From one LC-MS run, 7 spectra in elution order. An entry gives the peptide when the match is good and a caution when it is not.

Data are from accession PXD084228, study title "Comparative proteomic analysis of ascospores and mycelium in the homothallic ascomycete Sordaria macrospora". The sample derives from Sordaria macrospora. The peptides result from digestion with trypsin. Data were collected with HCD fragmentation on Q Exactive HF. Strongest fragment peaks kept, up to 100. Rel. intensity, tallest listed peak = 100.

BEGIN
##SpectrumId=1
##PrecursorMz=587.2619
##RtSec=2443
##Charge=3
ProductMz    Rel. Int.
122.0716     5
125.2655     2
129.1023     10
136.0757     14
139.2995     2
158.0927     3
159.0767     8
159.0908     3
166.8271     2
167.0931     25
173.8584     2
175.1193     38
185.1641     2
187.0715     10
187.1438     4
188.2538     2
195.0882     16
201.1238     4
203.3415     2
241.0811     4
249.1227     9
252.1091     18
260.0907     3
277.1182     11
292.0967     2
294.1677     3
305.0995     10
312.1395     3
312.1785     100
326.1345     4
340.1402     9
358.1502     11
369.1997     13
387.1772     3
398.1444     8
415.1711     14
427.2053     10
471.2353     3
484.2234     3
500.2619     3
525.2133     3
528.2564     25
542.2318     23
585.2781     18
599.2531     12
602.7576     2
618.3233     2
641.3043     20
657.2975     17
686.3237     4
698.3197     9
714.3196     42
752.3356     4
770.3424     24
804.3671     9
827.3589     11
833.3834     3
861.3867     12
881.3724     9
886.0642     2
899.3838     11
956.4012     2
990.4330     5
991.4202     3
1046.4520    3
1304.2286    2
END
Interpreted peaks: 175.12 (y1) | 312.18 (y2) | 427.21 (y3) | 542.23 (y4) | 641.30 (y5) | 770.34 (y6) | 899.38 (y7) | 1046.45 (y8) | 195.09 (b1) | 252.11 (b2) | 415.17 (b3) | 528.26 (b4) | 585.28 (b5) | 714.32 (b6) | 861.39 (b7) | 990.43 (b8) | 158.09 (y1-NH3) | 294.17 (y2-H2O) | 752.34 (y6-H2O) | 881.37 (y7-H2O) | 167.09 (a1) | 387.18 (a3) | 500.26 (a4) | 686.32 (a6) | 159.08 (GE-CO internal) | 187.07 (GE internal) | 249.12 (EF-CO internal) | 277.12 (EF internal) | 136.08 (immonium Y)
Leading candidate: (cam)-HGYIGEFEEVDDHR, low; else H(cam)GYIGEFEEVDDHR, very low
The site of the modification is ambiguous.

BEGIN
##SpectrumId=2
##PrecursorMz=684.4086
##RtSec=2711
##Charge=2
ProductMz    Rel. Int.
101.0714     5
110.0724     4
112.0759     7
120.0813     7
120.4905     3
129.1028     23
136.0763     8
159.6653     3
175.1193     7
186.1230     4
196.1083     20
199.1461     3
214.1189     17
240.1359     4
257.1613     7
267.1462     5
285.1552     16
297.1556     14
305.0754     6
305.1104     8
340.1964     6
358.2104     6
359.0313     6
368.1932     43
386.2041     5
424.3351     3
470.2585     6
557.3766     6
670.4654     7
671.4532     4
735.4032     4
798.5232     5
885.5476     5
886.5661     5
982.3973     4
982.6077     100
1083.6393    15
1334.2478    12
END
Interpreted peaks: 175.12 (y1) | 557.38 (y5) | 670.47 (y6) | 798.52 (y7) | 885.55 (y8) | 982.61 (y9) | 1083.64 (y10) | 214.12 (b2) | 285.16 (b3) | 386.20 (b4) | 196.11 (b2-H2O) | 267.15 (b3-H2O) | 368.19 (b4-H2O) | 129.10 (a1) | 186.12 (a2) | 257.16 (a3) | 358.21 (a4) | 101.07 (immonium Q)
Leading candidate: (fo)-KGATPSQIGVILR, low; else K(fo)GATPSQIGVILR, very low
The site of the modification is ambiguous.

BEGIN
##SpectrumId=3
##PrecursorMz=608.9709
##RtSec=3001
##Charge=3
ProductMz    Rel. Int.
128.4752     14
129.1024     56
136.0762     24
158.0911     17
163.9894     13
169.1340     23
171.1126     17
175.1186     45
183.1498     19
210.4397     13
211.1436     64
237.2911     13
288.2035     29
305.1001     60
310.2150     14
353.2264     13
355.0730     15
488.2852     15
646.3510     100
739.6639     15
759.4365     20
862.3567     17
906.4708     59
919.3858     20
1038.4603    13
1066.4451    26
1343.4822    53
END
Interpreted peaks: 175.12 (y1) | 288.20 (y2) | 488.29 (y4) | 646.35 (y6) | 759.44 (y7) | 862.36 (b7) | 919.39 (b8) | 1066.45 (b9) | 158.09 (y1-NH3) | 1038.46 (a9)
Leading candidate: VFDRDNN(deam)GFISAAELR, moderate; else VFDRDN(deam)NGFISAAELR, very low
The site of the modification is ambiguous.

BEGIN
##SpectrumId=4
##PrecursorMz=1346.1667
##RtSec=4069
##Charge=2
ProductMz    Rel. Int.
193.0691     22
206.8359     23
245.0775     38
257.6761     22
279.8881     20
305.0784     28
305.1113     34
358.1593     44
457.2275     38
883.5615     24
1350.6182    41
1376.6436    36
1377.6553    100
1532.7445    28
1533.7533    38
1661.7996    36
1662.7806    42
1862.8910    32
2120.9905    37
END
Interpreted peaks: 1376.64 (y12) | 1532.74 (y14) | 1661.80 (y15) | 245.08 (b2) | 358.16 (b3) | 457.23 (b4) | 1377.66 (y12 isotope) | 1533.75 (y14 isotope)
Leading candidate: DELVLSGNSLEGVSQSAADIQQIC(cam)R isolated at M+2, low; else DELVLSGN(deam)SLEGVSQSAADIQQIC(cam)R isolated at M+1, very low
The 1 Da shift has two readings: isotope or deamidation.

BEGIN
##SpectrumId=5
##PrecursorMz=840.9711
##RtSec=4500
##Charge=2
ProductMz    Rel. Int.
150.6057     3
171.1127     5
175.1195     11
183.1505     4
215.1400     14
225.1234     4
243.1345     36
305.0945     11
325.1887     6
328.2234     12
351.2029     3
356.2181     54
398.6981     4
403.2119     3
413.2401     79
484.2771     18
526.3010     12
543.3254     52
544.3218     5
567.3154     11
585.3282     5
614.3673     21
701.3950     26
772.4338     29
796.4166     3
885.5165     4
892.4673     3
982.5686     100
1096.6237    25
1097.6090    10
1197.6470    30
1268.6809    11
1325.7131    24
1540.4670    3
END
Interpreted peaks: 175.12 (y1) | 543.33 (y5) | 614.37 (y6) | 701.40 (y7) | 772.43 (y8) | 885.52 (y9) | 982.57 (y10) | 1096.62 (y11) | 1197.65 (y12) | 1325.71 (y14) | 243.13 (b2) | 356.22 (b3) | 413.24 (b4) | 484.28 (b5) | 585.33 (b6) | 796.42 (b8) | 526.30 (y5-NH3) | 225.12 (b2-H2O) | 567.32 (b6-H2O) | 215.14 (a2) | 328.22 (a3) | 171.11 (LG internal) | 325.19 (NPL internal)
Leading candidate: (fo)-TILGATNPLASAPGTIR, high

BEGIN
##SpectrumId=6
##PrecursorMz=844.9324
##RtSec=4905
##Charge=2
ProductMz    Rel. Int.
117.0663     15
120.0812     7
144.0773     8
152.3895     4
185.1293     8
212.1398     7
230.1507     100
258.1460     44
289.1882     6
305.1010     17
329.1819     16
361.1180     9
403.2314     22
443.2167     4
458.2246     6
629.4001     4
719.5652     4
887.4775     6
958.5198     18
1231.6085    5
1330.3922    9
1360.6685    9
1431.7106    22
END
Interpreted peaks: 289.19 (y3) | 403.23 (y4) | 629.40 (y6) | 887.48 (y8) | 958.52 (y9) | 1360.67 (y12) | 1431.71 (y13) | 258.15 (b2) | 329.18 (b3) | 458.22 (b4) | 117.07 (a1) | 230.15 (a2) | 185.13 (IA internal) | 361.12 (AEC(cam) internal) | 443.22 (LAEE internal)
Leading candidate: (cam)-SIAEC(cam)LAEELINAAK, moderate

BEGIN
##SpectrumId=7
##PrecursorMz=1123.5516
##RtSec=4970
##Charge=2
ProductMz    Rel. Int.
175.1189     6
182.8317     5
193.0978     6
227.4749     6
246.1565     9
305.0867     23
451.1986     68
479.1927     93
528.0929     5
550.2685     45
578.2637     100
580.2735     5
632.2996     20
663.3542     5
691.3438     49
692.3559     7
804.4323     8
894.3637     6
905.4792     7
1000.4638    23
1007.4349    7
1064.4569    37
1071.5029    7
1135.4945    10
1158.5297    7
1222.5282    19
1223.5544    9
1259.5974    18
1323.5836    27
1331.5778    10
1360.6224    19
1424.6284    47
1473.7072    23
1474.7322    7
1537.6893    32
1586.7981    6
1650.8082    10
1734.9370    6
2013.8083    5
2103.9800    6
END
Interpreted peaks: 175.12 (y1) | 246.16 (y2) | 632.30 (y5) | 894.36 (y7) | 1007.43 (y8) | 1064.46 (y9) | 1135.49 (y10) | 1222.53 (y11) | 1323.58 (y12) | 1424.63 (y13) | 1537.69 (y14) | 1650.81 (y15) | 1000.46 (y9-CH4SO) | 1071.50 (y10-CH4SO) | 1158.53 (y11-CH4SO) | 1473.71 (y14-CH4SO) | 1586.80 (y15-CH4SO) | 479.19 (b4-NH3) | 578.26 (b5-NH3) | 691.34 (b6-NH3) | 804.43 (b7-NH3) | 905.48 (b8-NH3)
Leading candidate: QFGYVILTTSAGIM(ox)DQEEAR isolated at M+1, high